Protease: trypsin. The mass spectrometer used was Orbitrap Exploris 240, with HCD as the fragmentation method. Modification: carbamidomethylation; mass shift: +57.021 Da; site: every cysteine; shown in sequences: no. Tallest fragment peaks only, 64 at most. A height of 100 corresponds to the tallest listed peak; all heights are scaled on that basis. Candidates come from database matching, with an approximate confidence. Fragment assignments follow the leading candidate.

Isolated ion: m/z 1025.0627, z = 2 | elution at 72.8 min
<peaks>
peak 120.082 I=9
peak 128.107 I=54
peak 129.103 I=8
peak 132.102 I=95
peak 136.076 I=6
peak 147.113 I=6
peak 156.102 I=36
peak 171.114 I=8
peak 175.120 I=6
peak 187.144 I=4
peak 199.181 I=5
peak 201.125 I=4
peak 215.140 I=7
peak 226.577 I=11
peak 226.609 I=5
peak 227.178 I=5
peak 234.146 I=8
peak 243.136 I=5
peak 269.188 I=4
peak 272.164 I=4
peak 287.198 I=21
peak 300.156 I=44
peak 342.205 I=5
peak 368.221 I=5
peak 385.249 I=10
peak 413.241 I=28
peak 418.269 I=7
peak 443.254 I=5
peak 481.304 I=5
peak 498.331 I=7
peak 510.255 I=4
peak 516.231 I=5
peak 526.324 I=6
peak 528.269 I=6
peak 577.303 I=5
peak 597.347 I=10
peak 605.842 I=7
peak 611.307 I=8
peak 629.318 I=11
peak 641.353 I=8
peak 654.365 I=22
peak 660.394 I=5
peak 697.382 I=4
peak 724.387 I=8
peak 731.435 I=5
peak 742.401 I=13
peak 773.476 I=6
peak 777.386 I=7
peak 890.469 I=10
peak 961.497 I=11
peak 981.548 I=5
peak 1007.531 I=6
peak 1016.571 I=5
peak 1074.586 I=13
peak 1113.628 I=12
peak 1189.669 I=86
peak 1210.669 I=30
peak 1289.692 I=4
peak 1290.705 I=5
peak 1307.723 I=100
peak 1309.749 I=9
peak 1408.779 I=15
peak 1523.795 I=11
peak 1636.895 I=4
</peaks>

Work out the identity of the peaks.
147.11 y1+, 234.15 y2+, 418.27 y4+, 731.44 y7+, 1016.57 y10+, 1113.63 y11+, 1210.67 y12+, 605.84 y12++, 1307.72 y13+, 654.37 y13++, 1408.78 y14+, 1523.80 y15+, 1636.90 y16+, 171.11 b2+, 300.16 b3+, 413.24 b4+, 526.32 b5+, 641.35 b6+, 742.40 b7+, 129.10 y1-H2O+, 1290.71 y13-NH3+, 724.39 b7-H2O+, 272.16 a3+, 385.25 a4+, 498.33 a5+, 199.18 internal-LL-CO, 201.13 internal-IS, 215.14 internal-EL-CO, 227.18 internal-LL, 243.14 internal-EL, 342.21 internal-LLD, 443.25 internal-LLDT, 577.30 internal-PPPGLD

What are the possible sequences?
- LGELLDTPPPGLDEAIAISK [0.99]

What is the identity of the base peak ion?
The ion observed at m/z 1307.723 is y13+. It represents the last 13 residues (PPPGLDEAIAISK), charge 1+.

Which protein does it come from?
ATPase GET3B (GET3B, A1L4Y1), residues 199 to 218 (not unique: other genes encoding it, 3).

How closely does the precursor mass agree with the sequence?
The calculated m/z comes out at 1025.0593, for an error of +3.3 ppm.

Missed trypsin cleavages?
Count: 0.